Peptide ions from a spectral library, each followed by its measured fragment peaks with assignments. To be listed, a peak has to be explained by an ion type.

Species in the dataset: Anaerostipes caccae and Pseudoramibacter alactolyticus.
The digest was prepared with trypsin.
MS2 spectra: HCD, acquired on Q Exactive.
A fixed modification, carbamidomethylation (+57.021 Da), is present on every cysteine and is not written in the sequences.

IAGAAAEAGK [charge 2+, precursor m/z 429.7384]
84.081 54 imm K-NH3
86.097 999 imm L/I
101.071 21 internal AG-CO
129.066 34 internal AG
129.102 64 y1-H2O
130.086 14 y1-NH3
143.082 20 internal AA
147.113 16 y1
157.133 264 a2
185.128 152 b2
186.123 14 y2-H2O
200.103 47 internal AGA
201.087 11 internal AE
204.135 41 y2
242.150 53 b3
271.138 41 internal AGAA
272.124 17 internal AAE
275.171 106 y3
386.202 11 y4-H2O
404.211 38 y4
475.251 46 y5
546.287 62 y6
617.319 18 y7
674.346 186 y8
745.382 111 y9
How sure: very high

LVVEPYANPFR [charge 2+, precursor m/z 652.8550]
102.055 31 imm E
120.081 74 imm F
136.076 86 imm Y
171.149 24 internal VV-CO
175.119 59 y1
185.165 511 a2
199.143 38 internal VV
201.124 83 internal VE-CO
213.160 604 b2
229.118 109 internal VE
233.129 51 internal PY-CO
261.124 40 internal PY
312.228 126 b3
328.187 29 internal VVE
332.160 23 internal PYA
402.213 41 y3-NH3
413.274 25 a4
419.241 89 y3
432.722 231 y7 2+
441.270 29 b4
446.201 34 internal PYAN
516.255 27 y4-NH3
533.285 67 y4
604.320 135 y5
767.386 102 y6
847.402 28 y7-NH3
864.437 999 y7
975.470 46 y8-H2O
993.479 250 y8
1092.549 326 y9
How sure: very high

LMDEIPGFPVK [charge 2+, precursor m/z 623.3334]
86.097 999 imm L/I
102.055 88 imm E
104.053 129 imm M
120.081 191 imm F
129.102 265 y1-H2O
130.086 106 y1-NH3
147.113 237 y1
155.082 73 internal PG
169.134 573 internal PV-CO
197.129 83 internal PV
217.137 458 a2
245.077 140 internal DE
245.131 150 b2
247.075 38 internal MD
302.149 85 internal PGF
343.234 376 y3
358.161 87 internal DEI
360.159 81 b3
376.118 120 internal MDE
399.202 41 internal PGFP
461.205 47 a4
489.203 123 b4
490.302 51 y4
498.270 76 internal PGFPV
644.377 652 y6
757.456 89 y7
886.493 49 y8
1001.530 216 y9
1132.562 72 y10
How sure: very high

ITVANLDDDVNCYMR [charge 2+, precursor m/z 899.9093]
136.075 99 imm Y
171.113 70 internal VA
173.128 160 internal TV-CO
175.119 204 y1
183.113 51 internal TV-H2O
186.087 96 internal AN
187.144 165 a2
197.128 336 b2-H2O
200.139 132 internal NL-CO
201.123 121 internal TV
215.102 55 internal DV
215.139 263 b2
228.133 73 internal NL
272.160 98 internal TVA
285.155 138 internal VAN
296.197 398 b3-H2O
299.173 66 internal ANL
314.207 75 b3
499.293 116 b5
629.249 106 y4
743.296 323 y5
842.371 271 y6
957.389 185 y7
1072.409 377 y8
1187.447 999 y9
1300.525 318 y10
1414.565 515 y11
1485.607 633 y12
1584.673 160 y13
How sure: very high

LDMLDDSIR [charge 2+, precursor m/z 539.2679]
86.097 999 imm L/I
104.053 275 imm M
175.119 136 y1
201.124 168 a2
229.119 194 b2
360.156 34 b3
375.234 96 y3
490.261 105 y4
605.288 239 y5
718.376 190 y6
849.413 209 y7
964.449 175 y8
How sure: very high